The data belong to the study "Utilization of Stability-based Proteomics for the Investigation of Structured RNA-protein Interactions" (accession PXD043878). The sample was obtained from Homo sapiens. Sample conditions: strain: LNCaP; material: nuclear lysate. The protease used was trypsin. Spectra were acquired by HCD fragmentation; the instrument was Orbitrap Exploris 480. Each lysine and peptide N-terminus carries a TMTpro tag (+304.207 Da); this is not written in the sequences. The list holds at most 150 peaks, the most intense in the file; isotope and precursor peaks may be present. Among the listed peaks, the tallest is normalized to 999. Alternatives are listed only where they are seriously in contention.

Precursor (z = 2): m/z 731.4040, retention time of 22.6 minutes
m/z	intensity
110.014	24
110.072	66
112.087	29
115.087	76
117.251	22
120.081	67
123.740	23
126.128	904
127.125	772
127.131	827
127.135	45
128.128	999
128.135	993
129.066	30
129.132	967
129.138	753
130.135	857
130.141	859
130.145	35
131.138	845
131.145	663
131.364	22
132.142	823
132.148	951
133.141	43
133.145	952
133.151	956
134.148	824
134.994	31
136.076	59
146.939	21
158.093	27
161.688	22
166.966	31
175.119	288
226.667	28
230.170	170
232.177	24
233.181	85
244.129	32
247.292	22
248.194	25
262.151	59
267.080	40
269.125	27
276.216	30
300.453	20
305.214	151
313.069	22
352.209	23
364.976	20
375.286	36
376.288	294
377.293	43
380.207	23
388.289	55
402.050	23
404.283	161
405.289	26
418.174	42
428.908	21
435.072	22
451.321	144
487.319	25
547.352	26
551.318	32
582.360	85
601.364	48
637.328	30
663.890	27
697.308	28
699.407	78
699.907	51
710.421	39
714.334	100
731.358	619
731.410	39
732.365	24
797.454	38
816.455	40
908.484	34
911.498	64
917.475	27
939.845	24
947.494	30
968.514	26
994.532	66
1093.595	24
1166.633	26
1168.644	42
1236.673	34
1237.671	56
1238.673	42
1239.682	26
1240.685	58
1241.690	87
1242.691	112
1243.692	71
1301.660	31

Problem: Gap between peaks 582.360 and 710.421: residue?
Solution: The step is 128.061; glutamine (Q) has residue mass 128.059 and matches it.

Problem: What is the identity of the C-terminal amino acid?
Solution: Lysine (K)

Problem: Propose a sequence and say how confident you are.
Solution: VM[Oxidation]NSQMK [very high, 99%]

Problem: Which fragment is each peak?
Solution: 128.13 -> reporter ion | 128.14 -> reporter ion | 129.13 -> reporter ion | 133.15 -> reporter ion | 133.15 -> reporter ion | 132.15 -> reporter ion | 126.13 -> reporter ion | 130.14 -> reporter ion | 130.14 -> reporter ion | 131.14 -> reporter ion | 127.13 -> reporter ion | 134.15 -> reporter ion | 132.14 -> reporter ion | 127.13 -> reporter ion | 129.14 -> reporter ion | 131.15 -> reporter ion | 376.29 -> a1 | 404.28 -> b1 | 305.21 -> tag ion | 451.32 -> y1 | 582.36 -> y2 | 699.41 -> precursor-CH4SO++ | 994.53 -> y6-CH4SO | 911.50 -> y5 | 699.91 -> precursor-CH4SO++ isotope | 601.36 -> b3-CH4SO | 127.14 -> reporter ion | 377.29 -> a1 isotope | 133.14 -> reporter ion | 816.46 -> b5-CH4SO | 731.41 -> precursor++ | 710.42 -> y3 | 797.45 -> y4 | 130.15 -> reporter ion | 551.32 -> b2 | 947.49 -> b6-CH4SO | 405.29 -> b1 isotope | 487.32 -> b2-CH4SO

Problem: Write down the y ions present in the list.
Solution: y1, y2, y3, y4 and y5.